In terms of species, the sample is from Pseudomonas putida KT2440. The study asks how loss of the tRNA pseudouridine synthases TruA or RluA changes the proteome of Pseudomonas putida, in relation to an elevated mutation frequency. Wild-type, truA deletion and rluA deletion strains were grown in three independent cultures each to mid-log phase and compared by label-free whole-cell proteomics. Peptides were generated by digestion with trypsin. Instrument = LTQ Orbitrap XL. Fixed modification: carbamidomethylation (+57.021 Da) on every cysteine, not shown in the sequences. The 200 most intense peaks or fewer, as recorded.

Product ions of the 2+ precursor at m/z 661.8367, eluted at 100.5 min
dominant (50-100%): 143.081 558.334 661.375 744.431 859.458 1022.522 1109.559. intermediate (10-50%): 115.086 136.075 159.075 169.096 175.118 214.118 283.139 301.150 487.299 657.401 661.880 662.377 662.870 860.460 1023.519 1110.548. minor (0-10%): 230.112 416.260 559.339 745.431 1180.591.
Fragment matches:
- a2, 115.086
- Y immonium, 136.075
- b2, 143.081
- internal-AS, 159.075
- y1, 175.118
- b3, 214.118
- internal-AAS, 230.112
- b4-H2O, 283.139
- b4, 301.150
- y3, 416.260
- y4, 487.299
- y5, 558.334
- y5 isotope, 559.339
- y6, 657.401
- y7, 744.431
- y7 isotope, 745.431
- y8, 859.458
- y8 isotope, 860.460
- y9, 1022.522
- y9 isotope, 1023.519
- y10, 1109.559
- y11, 1180.591
Sequences that fit: {"AAASYDSVAALQR": 0.99}
Error: -2.9 ppm | Matched intensity: 78% | Bond coverage: 10 of 12 | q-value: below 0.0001 | Taxon: Pseudomonas putida